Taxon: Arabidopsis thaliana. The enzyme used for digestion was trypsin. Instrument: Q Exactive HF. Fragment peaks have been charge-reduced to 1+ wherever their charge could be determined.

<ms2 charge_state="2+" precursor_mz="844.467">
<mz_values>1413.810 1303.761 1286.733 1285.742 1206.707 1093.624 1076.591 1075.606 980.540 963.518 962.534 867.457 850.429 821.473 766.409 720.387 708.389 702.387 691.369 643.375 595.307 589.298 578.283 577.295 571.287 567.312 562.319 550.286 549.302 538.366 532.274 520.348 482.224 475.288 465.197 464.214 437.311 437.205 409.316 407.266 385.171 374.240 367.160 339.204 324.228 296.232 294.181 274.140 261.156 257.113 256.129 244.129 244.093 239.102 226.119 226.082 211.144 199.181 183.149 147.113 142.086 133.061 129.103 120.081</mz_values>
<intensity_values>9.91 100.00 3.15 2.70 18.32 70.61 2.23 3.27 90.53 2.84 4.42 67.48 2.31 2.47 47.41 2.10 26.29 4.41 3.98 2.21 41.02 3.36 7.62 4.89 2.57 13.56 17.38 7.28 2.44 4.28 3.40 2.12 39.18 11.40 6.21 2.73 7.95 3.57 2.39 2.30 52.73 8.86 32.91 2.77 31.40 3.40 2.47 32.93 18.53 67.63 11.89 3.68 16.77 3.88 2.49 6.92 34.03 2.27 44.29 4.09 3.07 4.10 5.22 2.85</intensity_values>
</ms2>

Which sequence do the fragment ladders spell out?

The precursor m/z of 844.467 at charge 2+ translates to a neutral mass of 1686.919 Da.

With water plus a proton (19.018) as the starting point, the y ladder from the C-terminus reads:
y1 147.113: +128.095 = K
y2 261.156: +114.043 = N
y3 374.240: +113.084 = L/I
y4 475.288: +101.048 = T
y5 562.319: +87.031 = S
y7 766.409: +204.090 = a gap (could be F + G, in either order)
y8 867.457: +101.048 = T
y9 980.540: +113.083 = L/I
y10 1093.624: +113.084 = L/I
y11 1206.707: +113.083 = L/I
y12 1303.761: +97.054 = P
Interval from the last y ion to the full peptide (MH+): 384.17 = unidentified residues

b series, reading in from the N-terminus, initial value a proton (1.007):
b1 142.086: +141.079 = L/I with the terminal +27.99
b2 257.113: +115.027 = D
b3 385.171: +128.058 = Q
b4 482.224: +97.053 = P
b5 595.307: +113.083 = L/I
b6 708.389: +113.082 = L/I
b7 821.473: +113.084 = L/I

Putting the steps together: [+27.9949]-LDQPLLLT[204.090]STLNK. This is not a full sequence. Mass does not tell L from I, so L stands for either.

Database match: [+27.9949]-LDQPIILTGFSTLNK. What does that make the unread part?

Gap 204.090 -> GF (204.090)
Its calculated mass is 1686.919 Da, and the precursor gives 1686.919.

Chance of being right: 85%
Peak annotations:
147.113  y1
261.156  y2
374.240  y3
475.288  y4
562.319  y5
766.409  y7
867.457  y8
980.540  y9
1093.624  y10
1206.707  y11
1303.761  y12
142.086  b1
257.113  b2
385.171  b3
482.224  b4
595.307  b5
708.389  b6
821.473  b7
129.103  y1-H2O
244.129  y2-NH3
850.429  y8-NH3
963.518  y9-NH3
1075.606  y10-H2O
1076.591  y10-NH3
1285.742  y12-H2O
1286.733  y12-NH3
643.375  y12-H2O²⁺
1413.810  y13-H2O
239.102  b2-H2O
367.160  b3-H2O
464.214  b4-H2O
465.197  b4-NH3
577.295  b5-H2O
578.283  b5-NH3
691.369  b6-NH3
567.312  a5
183.149  internal PI-CO
211.144  internal PI
226.119  internal QP
244.093  internal DQ
324.228  internal PII
339.204  internal QPI
437.311  internal PIIL
120.081  Imm-F